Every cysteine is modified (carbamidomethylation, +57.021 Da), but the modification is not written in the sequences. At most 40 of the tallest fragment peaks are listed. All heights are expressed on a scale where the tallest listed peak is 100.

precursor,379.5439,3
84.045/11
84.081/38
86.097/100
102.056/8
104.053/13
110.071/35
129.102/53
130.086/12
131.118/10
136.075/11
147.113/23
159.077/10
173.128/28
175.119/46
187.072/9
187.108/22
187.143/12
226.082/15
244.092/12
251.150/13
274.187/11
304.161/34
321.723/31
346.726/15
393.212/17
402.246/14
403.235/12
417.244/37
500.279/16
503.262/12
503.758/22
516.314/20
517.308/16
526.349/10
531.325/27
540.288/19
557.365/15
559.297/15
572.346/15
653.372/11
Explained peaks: Imm-E-18 = 84.045; Imm-L/I = 86.097; Imm-E = 102.056; Imm-H = 110.071; y1 = 175.119; y2 = 274.187; y8-18(2+) = 503.262; y8-17(2+) = 503.758; y4 = 540.288; y5 = 653.372
Ranking:
1. IQNQLHEVR | secure
PTMs: none
Chemical formula: C48H81N17O15
Mass error: +0.1 ppm
Intensity explained: 32%
Cleavages seen: 4 of 8
Order taken from the database: I1-Q4, H6-E7

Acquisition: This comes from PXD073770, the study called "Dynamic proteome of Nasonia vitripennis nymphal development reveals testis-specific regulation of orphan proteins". The sample analysed here came from Nasonia vitripennis. Peptides were generated by digestion with trypsin. Measured on Q Exactive HF.